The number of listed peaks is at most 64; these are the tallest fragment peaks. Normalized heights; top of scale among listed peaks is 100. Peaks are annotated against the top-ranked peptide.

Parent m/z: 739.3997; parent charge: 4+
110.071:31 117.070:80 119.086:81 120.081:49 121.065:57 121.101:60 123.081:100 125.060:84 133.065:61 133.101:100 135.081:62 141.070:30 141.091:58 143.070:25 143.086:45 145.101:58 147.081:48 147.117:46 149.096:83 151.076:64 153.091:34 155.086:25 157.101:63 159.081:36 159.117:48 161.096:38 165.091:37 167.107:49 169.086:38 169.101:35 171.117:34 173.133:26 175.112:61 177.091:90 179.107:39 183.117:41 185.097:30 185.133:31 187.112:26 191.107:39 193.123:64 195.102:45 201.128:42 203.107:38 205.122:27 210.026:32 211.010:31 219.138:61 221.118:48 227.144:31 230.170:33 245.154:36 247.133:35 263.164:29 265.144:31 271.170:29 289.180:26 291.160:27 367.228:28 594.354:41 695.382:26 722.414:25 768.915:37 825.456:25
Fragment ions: 695.382 (y10^2), 768.915 (y11^2 +F), 825.456 (y12^2 +I), 367.228 (b1 +(tmt)-H), 594.354 (b3 +NI), 722.414 (b4 +Q), 110.071 (imm. H), 120.081 (imm. F), 230.170 (whole tag)
Interpretation: (tmt)-HNIQFSSFDIFSDEEVRQGLK(tmt) [90%]
Elemental formula: C127[13C]8H206N32[15N]2O40
Taxon: Mus musculus
Residues the ladder does not order: N2-I3, F5-D9, S12-K21

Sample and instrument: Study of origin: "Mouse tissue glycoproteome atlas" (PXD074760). Species: Mus musculus. Conditions of this sample: strain: C57BL/6N; material: small intestine; extract: glycopeptide enriched (ZIC-HILIC); sex: 5 male and 5 female mice plus pooled reference in one TMT set. The digestion used trypsin. Tandem mass spectra were obtained on Orbitrap Exploris 240 by means of HCD fragmentation.